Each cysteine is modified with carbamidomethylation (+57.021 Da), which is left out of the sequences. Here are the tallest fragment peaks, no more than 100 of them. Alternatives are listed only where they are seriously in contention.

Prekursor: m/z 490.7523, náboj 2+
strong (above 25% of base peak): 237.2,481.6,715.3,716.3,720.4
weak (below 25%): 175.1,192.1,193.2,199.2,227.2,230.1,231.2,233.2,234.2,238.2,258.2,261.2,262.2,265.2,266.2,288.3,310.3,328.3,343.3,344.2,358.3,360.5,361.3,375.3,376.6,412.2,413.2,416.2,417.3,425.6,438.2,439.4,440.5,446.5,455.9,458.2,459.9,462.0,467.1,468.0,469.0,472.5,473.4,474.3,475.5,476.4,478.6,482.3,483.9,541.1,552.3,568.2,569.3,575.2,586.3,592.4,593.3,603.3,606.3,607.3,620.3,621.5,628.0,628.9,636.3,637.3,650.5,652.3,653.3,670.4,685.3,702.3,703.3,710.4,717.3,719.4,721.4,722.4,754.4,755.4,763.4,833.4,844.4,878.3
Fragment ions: y2 +SR (262.2), y3 +V (361.3), y5 +NM (606.3), y6 +N (720.4), y7 +L (833.4), y7++ (417.3), b2 +FL (261.2), b3 +N (375.3), b5 +NM (620.3), b6 +V (719.4), y3-H2O (343.3), b5-NH3 (603.3), a2 (233.2), precursor-H2O++ (481.6), y5 13C (607.3), b5 13C (621.5), y6 13C (721.4)
Peptide: FLNNMVSR - 99%
Modified residues: none; Elemental formula: C42H69N13O12S; Calculated mass: 979.4909 Da; Precursor mass error: -0.9 ppm; Matched intensity: 30%; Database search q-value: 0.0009; Neutral mass: 979.490 Da; Residues whose order the peaks leave open: N4-M5, S7-R8

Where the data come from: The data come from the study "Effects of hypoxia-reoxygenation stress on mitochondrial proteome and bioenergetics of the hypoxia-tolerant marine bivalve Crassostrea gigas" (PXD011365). Derived from Magallana gigas. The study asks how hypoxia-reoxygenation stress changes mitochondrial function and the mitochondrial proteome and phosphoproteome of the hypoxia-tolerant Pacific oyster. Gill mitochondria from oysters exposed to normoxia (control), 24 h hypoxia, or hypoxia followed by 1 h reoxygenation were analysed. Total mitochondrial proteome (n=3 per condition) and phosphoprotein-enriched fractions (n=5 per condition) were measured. Conditions of this sample: material: gill mitochondria; extract: phosphoprotein-enriched mitochondrial proteins. Digestion of the proteins employed trypsin. Expect fragment mass errors of up to 0.5 m/z.